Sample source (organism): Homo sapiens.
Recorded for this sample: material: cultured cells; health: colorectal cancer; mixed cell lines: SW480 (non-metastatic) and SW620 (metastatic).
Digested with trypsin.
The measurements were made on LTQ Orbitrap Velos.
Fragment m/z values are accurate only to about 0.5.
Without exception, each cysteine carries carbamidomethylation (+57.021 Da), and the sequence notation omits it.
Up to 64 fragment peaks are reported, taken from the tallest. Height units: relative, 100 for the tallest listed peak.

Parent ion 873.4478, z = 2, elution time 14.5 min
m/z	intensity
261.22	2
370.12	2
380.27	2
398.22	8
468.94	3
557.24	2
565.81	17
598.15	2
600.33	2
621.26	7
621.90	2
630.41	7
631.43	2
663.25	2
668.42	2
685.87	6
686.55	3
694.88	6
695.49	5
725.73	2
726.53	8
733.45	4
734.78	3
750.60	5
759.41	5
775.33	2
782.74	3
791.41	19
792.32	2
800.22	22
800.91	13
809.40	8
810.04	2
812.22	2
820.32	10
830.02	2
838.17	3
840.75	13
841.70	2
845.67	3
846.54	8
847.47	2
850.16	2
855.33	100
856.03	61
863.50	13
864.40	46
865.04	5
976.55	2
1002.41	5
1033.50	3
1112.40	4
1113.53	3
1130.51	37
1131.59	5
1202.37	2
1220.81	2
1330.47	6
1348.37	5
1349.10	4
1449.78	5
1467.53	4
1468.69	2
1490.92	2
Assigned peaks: 261.22 -> y2, 398.22 -> y3, 726.53 -> y6, 863.50 -> y7, 976.55 -> y8, 1033.50 -> y9, 1130.51 -> y10, 565.81 -> y10++, 630.41 -> y11++, 694.88 -> y12++, 759.41 -> y13++, 846.54 -> y7-NH3, 1002.41 -> b9-H2O, 791.41 -> b14-H2O++, 855.33 -> a8, 800.22 -> y14-H2O++ or b14++, 864.40 -> prec-H2O++, 847.47 -> y7-NH3 iso1, 1131.59 -> y10 iso1
Match: EVEEEPGIHSLKHNK
Est. probability: 99%
Alternative assignments: none
Modified residues: none
Chemical formula: C75H120N22O26
Intensity explained: 58%
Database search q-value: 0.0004
Source protein: Hypoxia up-regulated protein 1 (HYOU1, Q9Y4L1)
Species: Homo sapiens
Measured neutral mass: 1744.881 Da
Stretches of unproven order: E1-V2, S10-K12, N14-K15